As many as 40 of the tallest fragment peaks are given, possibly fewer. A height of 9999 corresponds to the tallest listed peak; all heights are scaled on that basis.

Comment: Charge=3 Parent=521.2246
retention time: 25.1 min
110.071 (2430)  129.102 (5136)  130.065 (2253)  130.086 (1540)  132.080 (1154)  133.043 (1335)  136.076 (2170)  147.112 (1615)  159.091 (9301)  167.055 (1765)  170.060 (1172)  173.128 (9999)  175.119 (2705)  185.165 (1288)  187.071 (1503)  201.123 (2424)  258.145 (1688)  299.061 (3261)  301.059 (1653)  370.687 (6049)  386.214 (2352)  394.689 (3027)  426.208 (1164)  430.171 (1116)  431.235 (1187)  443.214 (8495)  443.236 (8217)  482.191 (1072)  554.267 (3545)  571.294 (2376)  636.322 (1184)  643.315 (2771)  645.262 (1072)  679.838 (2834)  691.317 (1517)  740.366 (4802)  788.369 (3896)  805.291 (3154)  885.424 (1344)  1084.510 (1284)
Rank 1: YEHGTGC[Carbamidomethyl]WQGPNR (confidence 0.99)
Molecular formula: C66H92N22O21S | Error: -0.5 ppm | Intensity explained: 35% | Cleavages seen: 7 of 12 | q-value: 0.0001 | Source protein: Glucosidase 2 subunit beta (PRKCSH, A0A671V788) | Protein positions: 469-481 | Taxon: Sparus aurata | Neutral mass: 1560.652 Da
Peak assignments: 110.071 is imm. H, 133.043 is imm. C(cam), 136.076 is imm. Y, 159.091 is imm. W, 175.119 is y1, 386.214 is y3, 426.208 is y4-NH3, 430.171 is b3, 443.236 is y4, 554.267 is y5-NH3, 571.294 is y5, 645.262 is b6, 805.291 is b7

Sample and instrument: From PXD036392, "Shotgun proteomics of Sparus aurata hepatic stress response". The origin of the sample is Sparus aurata. Recorded for this sample: material: liver; trial: net handling; time: 45 days. The protein sample was treated with trypsin for digestion. MS instrument: Q Exactive.